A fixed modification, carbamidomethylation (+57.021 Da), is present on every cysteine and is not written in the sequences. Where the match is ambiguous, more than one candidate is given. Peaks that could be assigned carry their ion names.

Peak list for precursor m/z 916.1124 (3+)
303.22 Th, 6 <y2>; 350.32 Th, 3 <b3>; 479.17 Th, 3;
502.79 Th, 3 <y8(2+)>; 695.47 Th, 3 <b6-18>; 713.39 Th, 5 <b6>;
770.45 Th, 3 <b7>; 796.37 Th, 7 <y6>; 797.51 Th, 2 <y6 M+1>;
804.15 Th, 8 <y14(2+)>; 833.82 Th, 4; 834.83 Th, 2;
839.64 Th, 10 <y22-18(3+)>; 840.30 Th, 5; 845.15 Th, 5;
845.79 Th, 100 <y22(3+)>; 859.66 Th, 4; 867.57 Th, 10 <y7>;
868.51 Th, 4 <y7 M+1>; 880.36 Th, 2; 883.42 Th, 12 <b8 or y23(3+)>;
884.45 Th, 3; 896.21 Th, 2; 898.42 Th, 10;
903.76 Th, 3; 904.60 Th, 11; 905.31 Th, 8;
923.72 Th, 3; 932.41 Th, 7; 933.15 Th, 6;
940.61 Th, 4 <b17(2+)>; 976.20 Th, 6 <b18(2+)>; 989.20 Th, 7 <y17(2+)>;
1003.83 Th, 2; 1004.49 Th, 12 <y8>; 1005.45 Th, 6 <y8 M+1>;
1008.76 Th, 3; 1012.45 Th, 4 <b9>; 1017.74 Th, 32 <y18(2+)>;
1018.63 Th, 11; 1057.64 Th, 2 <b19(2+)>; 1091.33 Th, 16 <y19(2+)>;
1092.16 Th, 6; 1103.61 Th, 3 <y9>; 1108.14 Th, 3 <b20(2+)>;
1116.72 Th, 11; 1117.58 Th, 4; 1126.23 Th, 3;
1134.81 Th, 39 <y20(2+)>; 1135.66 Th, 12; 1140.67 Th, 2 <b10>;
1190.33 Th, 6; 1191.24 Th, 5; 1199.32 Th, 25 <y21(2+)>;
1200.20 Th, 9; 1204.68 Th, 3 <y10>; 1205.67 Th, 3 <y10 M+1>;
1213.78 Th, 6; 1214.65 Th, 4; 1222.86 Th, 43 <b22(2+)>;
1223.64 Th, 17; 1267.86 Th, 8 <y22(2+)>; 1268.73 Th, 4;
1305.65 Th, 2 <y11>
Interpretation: VLHESFGIEQGLMTTVHAYTNDQR
ID confidence: 0.99
Close rivals: none
Mods: none; Elemental formula: C119H184N34O39S; Precursor mass error: -1.0 ppm; Backbone bonds with an ion: 17 of 23; Protein match: Glyceraldehyde-3-phosphate dehydrogenase (gap, P46795); Species: Borreliella burgdorferi; Observed mass: 2745.315 Da; Residues the ladder does not order: V1-L2, I8-E9, G11-M13, N21-D22, Q23-R24

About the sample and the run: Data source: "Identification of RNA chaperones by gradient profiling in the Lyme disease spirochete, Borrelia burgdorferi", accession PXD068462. The sample originates from Borreliella burgdorferi. Experimental condition: run type: fraction series; strain: B31-5A4; material: cell lysate; medium: BSK-II medium; extract: glycerol gradient 10-40% fraction; fraction: fraction 5. Digestion protease: trypsin. Instrument: LTQ Orbitrap Velos (fragmentation by CID). MS2 resolution: low (0.5 m/z tolerance).